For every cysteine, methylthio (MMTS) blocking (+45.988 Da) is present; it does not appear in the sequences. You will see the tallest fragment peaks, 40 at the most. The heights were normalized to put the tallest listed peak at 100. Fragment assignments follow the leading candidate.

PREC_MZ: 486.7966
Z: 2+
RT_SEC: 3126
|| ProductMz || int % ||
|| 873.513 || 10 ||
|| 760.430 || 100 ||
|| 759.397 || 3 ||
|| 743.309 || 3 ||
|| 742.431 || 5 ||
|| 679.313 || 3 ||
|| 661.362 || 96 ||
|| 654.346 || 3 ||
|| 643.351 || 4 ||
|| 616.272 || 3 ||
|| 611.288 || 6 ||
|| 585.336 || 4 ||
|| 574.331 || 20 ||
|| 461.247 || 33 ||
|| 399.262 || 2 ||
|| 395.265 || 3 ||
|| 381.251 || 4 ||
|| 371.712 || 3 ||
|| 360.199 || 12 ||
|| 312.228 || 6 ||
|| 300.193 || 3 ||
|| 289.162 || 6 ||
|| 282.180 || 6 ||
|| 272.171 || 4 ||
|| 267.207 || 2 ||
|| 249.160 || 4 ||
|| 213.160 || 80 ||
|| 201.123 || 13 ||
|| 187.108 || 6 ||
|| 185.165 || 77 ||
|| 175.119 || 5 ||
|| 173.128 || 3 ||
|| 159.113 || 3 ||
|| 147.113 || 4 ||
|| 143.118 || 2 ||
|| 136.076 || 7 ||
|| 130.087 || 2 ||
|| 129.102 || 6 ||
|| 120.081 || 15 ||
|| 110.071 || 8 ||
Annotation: {"y1": 175.12, "y3": 289.16, "y4": 360.20, "y5": 461.25, "y6": 574.33, "y7": 661.36, "y8": 760.43, "y9": 873.51, "b2": 213.16, "b3": 312.23, "b4": 399.26, "y7-H2O": 643.35, "y8-H2O++": 371.71, "b4-H2O": 381.25, "a2": 185.17, "int. VS-CO": 159.11, "int. SL-CO": 173.13, "int. VS": 187.11, "int. SL": 201.12, "int. LVS-H2O": 282.18, "int. LVS": 300.19}
First choice: VLVSLTAGGR
Chance of being right: 0.99
Modifications: none | Chemical formula: C42H77N13O13 | Precursor error: +2.3 ppm | Bond coverage: 8 of 9 | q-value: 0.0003 | Protein: Annexin A4 (Anxa4, P55260) | Organism: Rattus norvegicus | Observed mass: 971.579 Da | Residues whose order the peaks leave open: none

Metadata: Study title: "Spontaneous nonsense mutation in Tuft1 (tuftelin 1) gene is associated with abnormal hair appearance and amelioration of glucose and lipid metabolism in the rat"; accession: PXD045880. The sample was obtained from Rattus norvegicus. The sample: strain: BXH6 recombinant inbred; material: liver; genotype: wild type. Digestion protease: trypsin. Recorded with HCD fragmentation (instrument: Orbitrap Exploris 480).